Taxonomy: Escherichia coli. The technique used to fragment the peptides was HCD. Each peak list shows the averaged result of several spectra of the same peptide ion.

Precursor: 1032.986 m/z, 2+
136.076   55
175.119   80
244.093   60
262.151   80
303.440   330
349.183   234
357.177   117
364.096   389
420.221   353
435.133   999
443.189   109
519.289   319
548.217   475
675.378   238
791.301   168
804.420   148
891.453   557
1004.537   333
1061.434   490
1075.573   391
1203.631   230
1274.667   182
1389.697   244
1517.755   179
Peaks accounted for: 175.119 y1 +R | 262.151 y2 +S | 349.183 y3 +S | 420.221 y4 +A | 519.289 y5 +V | 675.378 y7 +GV | 804.420 y8 +E | 891.453 y9 +S | 1004.537 y10 +L | 1075.573 y11 +A | 1203.631 y12 +Q | 1274.667 y13 +A | 1389.697 y14 +D | 1517.755 y15 +Q | 364.096 b3 +C(pyrocam)YG | 435.133 b4 +A | 548.217 b5 +I | 791.301 b7 +QD | 1061.434 b10 +AQA | 244.093 int(QD) | 357.177 int(IQD) | 443.189 int(QDAQ) | 136.076 Imm-Y
Best candidate: C(pyrocam)YGAIQDAQALSEGVVASSR [99%]
PTMs: cyclised carbamidomethylation on C1; Bonds covered: 16 of 19